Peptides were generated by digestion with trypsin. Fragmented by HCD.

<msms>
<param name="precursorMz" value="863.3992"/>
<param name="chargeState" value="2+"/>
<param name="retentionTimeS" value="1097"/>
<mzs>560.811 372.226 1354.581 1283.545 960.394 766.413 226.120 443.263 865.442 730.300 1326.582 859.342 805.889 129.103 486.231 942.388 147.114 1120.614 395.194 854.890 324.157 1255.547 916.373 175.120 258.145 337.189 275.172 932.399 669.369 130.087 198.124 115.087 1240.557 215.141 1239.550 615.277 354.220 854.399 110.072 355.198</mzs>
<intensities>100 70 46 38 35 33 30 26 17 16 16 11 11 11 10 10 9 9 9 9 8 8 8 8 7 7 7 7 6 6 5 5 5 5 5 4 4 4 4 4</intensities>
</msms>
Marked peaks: 372.226 [y3+], 1354.581 [b12+], 1283.545 [b11+], 960.394 [b8+], 766.413 [y7+], 226.120 [internal-PQ], 443.263 [y4+], 730.300 [b6+], 1326.582 [a12+], 859.342 [b7+], 805.889 [y14++], 129.103 [y1-H2O+], 486.231 [b4+], 942.388 [b8-H2O+], 147.114 [y1+], 395.194 [internal-PPEA], 854.890 [precursor-NH3++], 324.157 [internal-PPE], 1255.547 [a11+], 258.145 [y2-NH3+], 275.172 [y2+], 932.399 [a8+], 130.087 [y1-NH3+], 198.124 [internal-PQ-CO], 615.277 [b5+], 854.399 [precursor-H2O++], 355.198 [y3-NH3+]
Leading candidate: DRVDEDETPPEAPQK (0.99)
Modifications: none; Chemical formula: C71H112N20O30; Monoisotopic mass: 1724.7853 Da; Explained intensity: 71%; Bond coverage: 10 of 14; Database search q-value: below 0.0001; Measured neutral mass: 1724.784 Da